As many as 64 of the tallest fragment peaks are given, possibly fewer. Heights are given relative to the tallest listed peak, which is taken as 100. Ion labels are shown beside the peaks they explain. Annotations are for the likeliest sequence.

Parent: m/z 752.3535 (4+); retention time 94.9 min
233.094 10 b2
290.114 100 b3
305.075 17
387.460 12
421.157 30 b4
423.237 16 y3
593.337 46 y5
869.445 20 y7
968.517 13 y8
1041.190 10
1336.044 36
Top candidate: (+27.99)-GFGMVINNGFVC(+57.02)VENDEQVFEGIFTR [40%] / something else [60%]
Precursor neutral mass: 3005.385 Da

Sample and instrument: Species sampled: Bacillus subtilis subsp. subtilis str. 168. Pull-down eluates separated by SDS-PAGE; gel bands in-gel trypsin digested, C18 StageTip cleanup; nano-RSLC on Acclaim PepMap C18 50 cm column; Q Exactive HF or LTQ Orbitrap Velos, data-dependent top10 HCD. Cleavage enzyme: trypsin. The experiment used HCD for fragmentation.